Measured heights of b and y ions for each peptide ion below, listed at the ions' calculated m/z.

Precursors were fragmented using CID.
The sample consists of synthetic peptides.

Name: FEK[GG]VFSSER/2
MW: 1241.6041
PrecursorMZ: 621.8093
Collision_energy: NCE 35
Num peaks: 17
175.1190 1 y1+
277.1183 9 b2+
304.1616 5 y2+
391.1936 19 y3+
426.7162 5 b6++
478.2256 62 y4+
483.7538 95 y7++
519.2562 61 b3+
548.2751 6 y8++
625.2940 13 y5+
724.3624 100 y6+
765.3930 27 b5+
852.4250 9 b6+
939.4570 2 b7+
966.5003 40 y7+
1068.4996 4 b8+
1095.5430 1 y8+

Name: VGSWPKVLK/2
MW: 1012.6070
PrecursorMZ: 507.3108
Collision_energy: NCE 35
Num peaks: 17
147.1128 3 y1+
157.0972 3 b2+
244.1292 7 b3+
260.1969 7 y2+
359.2653 6 y3+
385.7498 16 y6++
429.2658 56 y7++
430.2085 7 b4+
457.7766 86 y8++
487.3603 4 y4+
584.4130 100 y5+
655.3562 3 b6+
754.4246 14 b7+
770.4923 23 y6+
857.5244 18 y7+
867.5087 47 b8+
914.5458 14 y8+

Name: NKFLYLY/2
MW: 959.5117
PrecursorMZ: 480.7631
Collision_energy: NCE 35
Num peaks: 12
182.0812 47 y1+
243.1452 11 b2+
295.1652 20 y2+
333.6841 1 b5++
390.2136 18 b3+
423.7416 2 y6++
458.2286 44 y3+
503.2976 46 b4+
571.3126 2 y4+
666.3610 30 b5+
718.3810 27 y5+
779.4450 100 b6+

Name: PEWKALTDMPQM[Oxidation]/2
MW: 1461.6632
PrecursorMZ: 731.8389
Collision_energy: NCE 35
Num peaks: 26
227.1026 11 b2+
294.1118 6 y2+
391.1646 97 y3+
413.1819 19 b3+
413.7265 5 b7++
471.2400 7 b8++
522.2051 72 y4+
525.7515 6 y9++
541.2769 40 b4+
585.2866 4 b10++
612.3140 22 b5+
618.7912 32 y10++
637.2320 32 y5+
649.3159 52 b11++
683.3125 26 y11++
725.3981 30 b6+
738.2797 11 y6+
826.4457 64 b7+
851.3638 21 y7+
922.4009 80 y8+
941.4727 97 b8+
1050.4958 18 y9+
1072.5132 100 b9+
1169.5659 6 b10+
1236.5752 22 y10+
1297.6245 17 b11+

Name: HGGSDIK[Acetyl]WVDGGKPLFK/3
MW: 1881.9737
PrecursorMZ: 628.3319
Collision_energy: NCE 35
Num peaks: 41
195.0876 2 b2+
227.5877 2 b5++
252.6627 1 y4++
284.1297 2 b6++
294.1812 7 y2+
339.1411 3 b4+
345.2209 2 y6++
369.1825 19 b7++
373.7316 44 y7++
407.2653 2 y3+
431.2451 20 y8++
454.1681 13 b5+
462.2221 29 b8++
480.7793 22 y9++
504.3181 39 y4+
511.7563 9 b9++
567.2521 23 b6+
569.2698 4 b10++
573.8190 18 y10++
597.7805 8 b11++
658.8717 11 y11++
689.4344 6 y6+
690.3387 4 b13++
715.4138 15 y12++
737.3577 100 b7+
738.8651 10 b14++
746.4559 38 y7+
772.9272 3 y13++
795.4072 9 b15++
816.4432 4 y14++
844.9540 22 y15++
861.4828 80 y8+
868.9414 12 b16++
873.4647 61 y16++
923.4370 42 b8+
960.5513 36 y9+
1022.5054 15 b9+
1137.5323 15 b10+
1146.6306 22 y10+
1194.5538 2 b11+
1251.5753 2 b12+

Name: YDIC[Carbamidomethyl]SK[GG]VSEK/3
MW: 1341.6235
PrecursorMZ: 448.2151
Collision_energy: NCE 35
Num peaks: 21
147.1128 6 y1+
231.6316 2 y4++
276.1554 5 y2+
279.0975 37 b2+
352.7005 15 y5++
363.1874 47 y3+
392.1816 11 b3+
396.2165 29 y6++
441.1947 4 b6++
462.2558 56 y4+
476.2318 36 y7++
490.7289 6 b7++
532.7739 100 y8++
552.2123 11 b4+
590.2874 55 y9++
598.7662 3 b9++
639.2443 4 b5+
704.3937 4 y5+
791.4258 8 y6+
881.3822 2 b6+
951.4564 2 y7+

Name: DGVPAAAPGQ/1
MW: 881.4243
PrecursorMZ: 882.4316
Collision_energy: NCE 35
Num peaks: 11
301.1506 14 y3+
369.1768 1 b4+
372.1878 10 y4+
440.2140 1 b5+
443.2249 3 y5+
511.2511 3 b6+
582.2882 100 b7+
611.3148 64 y7+
679.3409 2 b8+
710.3832 2 y8+
736.3624 11 b9+

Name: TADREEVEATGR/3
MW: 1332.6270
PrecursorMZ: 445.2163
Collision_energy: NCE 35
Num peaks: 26
167.0977 2 y3++
173.0921 18 b2+
175.1190 2 y1+
202.6162 2 y4++
232.1404 28 y2+
267.1375 10 y5++
287.1350 1 b5++
288.1190 2 b3+
316.6718 20 y6++
333.1881 49 y3+
351.6563 19 b6++
381.1931 9 y7++
401.1905 70 b7++
404.2252 93 y4+
465.7118 67 b8++
501.2303 35 b9++
523.7649 5 y9++
533.2678 86 y5+
551.7542 13 b10++
573.2627 10 b5+
581.2784 100 y10++
616.7969 17 y11++
632.3362 8 y6+
702.3053 35 b6+
801.3737 29 b7+
930.4163 3 b8+

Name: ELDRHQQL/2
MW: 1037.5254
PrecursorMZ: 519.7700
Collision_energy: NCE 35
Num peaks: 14
243.1339 9 b2+
257.6346 1 b4++
260.1605 6 y2+
341.1932 5 y5++
388.2191 5 y3+
390.1934 12 b6++
398.7067 13 y6++
454.2227 100 b7++
455.2487 10 y7++
514.2620 3 b4+
651.3209 21 b5+
681.3791 8 y5+
779.3795 22 b6+
796.4060 5 y6+

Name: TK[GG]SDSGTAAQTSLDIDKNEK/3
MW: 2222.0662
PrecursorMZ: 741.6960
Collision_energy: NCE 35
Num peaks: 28
344.1928 7 b2+
373.7058 1 y6++
390.1983 2 y3+
431.2249 3 b3+
518.2933 5 y4+
531.2773 2 y9++
546.2518 1 b4+
581.8011 3 y10++
633.2839 4 b5+
645.8304 2 y11++
681.8284 3 b13++
716.8676 4 y13++
746.4043 2 y6+
767.3914 1 y14++
791.3530 1 b7+
795.9021 4 y15++
839.4182 14 y16++
853.3974 1 b16++
861.4312 5 y7+
862.3901 4 b8+
896.9316 10 y17++
933.4272 3 b9+
940.4476 100 y18++
974.5153 4 y8+
1038.9877 2 b19++
1061.4858 6 b10+
1162.5334 4 b11+
1362.6495 1 b13+